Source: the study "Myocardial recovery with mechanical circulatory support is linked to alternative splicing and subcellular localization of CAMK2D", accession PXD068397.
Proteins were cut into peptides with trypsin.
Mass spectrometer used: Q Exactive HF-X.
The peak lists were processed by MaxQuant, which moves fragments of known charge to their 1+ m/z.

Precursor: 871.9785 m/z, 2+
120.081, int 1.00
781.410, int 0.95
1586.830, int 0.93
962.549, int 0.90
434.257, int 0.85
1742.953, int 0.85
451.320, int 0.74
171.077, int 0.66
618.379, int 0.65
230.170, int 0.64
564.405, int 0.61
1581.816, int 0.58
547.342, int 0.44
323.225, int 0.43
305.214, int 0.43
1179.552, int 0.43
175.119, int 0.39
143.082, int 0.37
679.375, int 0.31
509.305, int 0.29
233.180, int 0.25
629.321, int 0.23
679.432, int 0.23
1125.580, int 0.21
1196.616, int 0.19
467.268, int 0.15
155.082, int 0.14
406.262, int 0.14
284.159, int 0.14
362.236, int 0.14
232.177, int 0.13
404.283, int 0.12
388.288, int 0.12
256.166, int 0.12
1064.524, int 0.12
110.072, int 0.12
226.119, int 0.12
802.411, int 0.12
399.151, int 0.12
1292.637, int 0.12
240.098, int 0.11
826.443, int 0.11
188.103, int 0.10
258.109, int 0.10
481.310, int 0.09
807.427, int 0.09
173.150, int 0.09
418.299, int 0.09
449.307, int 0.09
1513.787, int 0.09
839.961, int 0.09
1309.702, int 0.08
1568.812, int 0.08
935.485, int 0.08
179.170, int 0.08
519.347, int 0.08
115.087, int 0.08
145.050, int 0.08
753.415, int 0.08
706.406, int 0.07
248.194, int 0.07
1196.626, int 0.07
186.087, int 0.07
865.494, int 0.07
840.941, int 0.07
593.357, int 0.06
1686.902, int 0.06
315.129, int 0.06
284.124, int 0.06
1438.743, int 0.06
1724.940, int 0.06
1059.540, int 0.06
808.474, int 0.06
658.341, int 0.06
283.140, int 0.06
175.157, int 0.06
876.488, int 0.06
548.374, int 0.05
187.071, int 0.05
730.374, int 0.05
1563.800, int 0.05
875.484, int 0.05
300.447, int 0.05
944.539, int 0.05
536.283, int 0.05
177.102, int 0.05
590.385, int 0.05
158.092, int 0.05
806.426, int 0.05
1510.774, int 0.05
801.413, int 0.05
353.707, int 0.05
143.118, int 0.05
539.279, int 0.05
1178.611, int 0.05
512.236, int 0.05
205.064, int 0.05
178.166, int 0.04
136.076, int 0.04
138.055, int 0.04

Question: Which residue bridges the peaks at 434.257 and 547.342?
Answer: The gap comes to 113.085. The residue that fits is leucine or isoleucine (L/I), residue mass 113.084.

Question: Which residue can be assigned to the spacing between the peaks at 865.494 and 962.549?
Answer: Observed difference: 97.055. Matching residue: proline (P). Residue mass: 97.053.

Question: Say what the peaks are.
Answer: 451.320 (y1 +K[TMTpro]); 564.405 (y2 +L); 679.432 (y3 +D); 808.474 (y4 +E); 865.494 (y5 +G); 962.549 (y6 +P); 1125.580 (y7 +M[Dioxidation]); 1196.616 (y8 +A); 1309.702 (y9 +L); 434.257 (b1 +[TMTpro]-E); 547.342 (b2 +L); 618.379 (b3 +A); 781.410 (b4 +M[Dioxidation]); 935.485 (b6 +PG); 1064.524 (b7 +E); 1179.552 (b8 +D); 1292.637 (b9 +L); 944.539 (y6-H2O); 1178.611 (y8-H2O); 406.262 (a1); 519.347 (a2); 590.385 (a3); 753.415 (a4); 1742.953 (parent); 284.124 (int(PGE)); 399.151 (int(PGED)); 512.236 (int(PGEDL)); 305.214 (intact tag)

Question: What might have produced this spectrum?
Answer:
#1 [TMTpro]-ELAM[Dioxidation]PGEDLK[TMTpro] | 0.90

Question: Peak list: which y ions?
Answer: y1, y2, y3, y4, y5, y6, y7, y8 and y9.

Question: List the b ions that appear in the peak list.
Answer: b1, b2, b3, b4, b6, b7, b8 and b9.